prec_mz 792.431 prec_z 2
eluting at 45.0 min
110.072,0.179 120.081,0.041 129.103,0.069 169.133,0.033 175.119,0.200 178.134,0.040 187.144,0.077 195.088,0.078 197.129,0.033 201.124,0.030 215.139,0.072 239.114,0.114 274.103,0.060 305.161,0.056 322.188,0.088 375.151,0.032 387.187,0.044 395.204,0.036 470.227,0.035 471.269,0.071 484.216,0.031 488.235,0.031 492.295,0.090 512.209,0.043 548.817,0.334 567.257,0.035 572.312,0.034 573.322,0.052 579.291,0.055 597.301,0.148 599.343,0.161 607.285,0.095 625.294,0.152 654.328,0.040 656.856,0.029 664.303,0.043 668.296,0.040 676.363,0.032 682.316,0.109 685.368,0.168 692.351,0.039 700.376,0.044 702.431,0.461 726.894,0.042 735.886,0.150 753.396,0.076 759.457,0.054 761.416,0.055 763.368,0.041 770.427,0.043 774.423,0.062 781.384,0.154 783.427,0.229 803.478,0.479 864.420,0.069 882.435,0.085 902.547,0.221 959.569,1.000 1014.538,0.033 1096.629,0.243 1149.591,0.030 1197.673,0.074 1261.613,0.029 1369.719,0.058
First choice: LTGDTHGVTPIGIFR [99%]
Elemental formula: C71H114N20O21; Theoretical neutral mass: 1582.8467 Da; Matched intensity: 85%; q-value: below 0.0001; Protein: Oxidoreductase,beta-subunit (FRAAL1050, Q0RRV0); Species: Frankia alni
What each peak is:
110.072 → imm. H
120.081 → imm. F
175.119 → y1
187.144 → a2
195.088 → internal-HG
197.129 → b2-18
201.124 → internal-VT
215.139 → b2
239.114 → internal-TH
274.103 → internal-TGD
305.161 → y2-17
322.188 → y2
375.151 → internal-TGDT
387.187 → b4
395.204 → internal-THGV
470.227 → b5-18
488.235 → b5
492.295 → y4
548.817 → y10^2
597.301 → a6
599.343 → y11^2
607.285 → b6-18
625.294 → b6
656.856 → y12^2
664.303 → b7-18
676.363 → y13-18^2
682.316 → b7
685.368 → y13^2
702.431 → y6
735.886 → y14^2
763.368 → b8-18
781.384 → b8
783.427 → prec-18^2
803.478 → y7
864.420 → b9-18
882.435 → b9
902.547 → y8
959.569 → y9
1096.629 → y10
1149.591 → b12
1197.673 → y11
1369.719 → y13

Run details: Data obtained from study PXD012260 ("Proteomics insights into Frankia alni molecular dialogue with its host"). Sample origin: Frankia alni ACN14a. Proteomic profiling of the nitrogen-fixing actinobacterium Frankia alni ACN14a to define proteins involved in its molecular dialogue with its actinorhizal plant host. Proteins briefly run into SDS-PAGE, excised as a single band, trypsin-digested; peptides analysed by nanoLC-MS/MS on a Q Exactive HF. Sample conditions: strain: ACN14a. Protease for the digest: trypsin.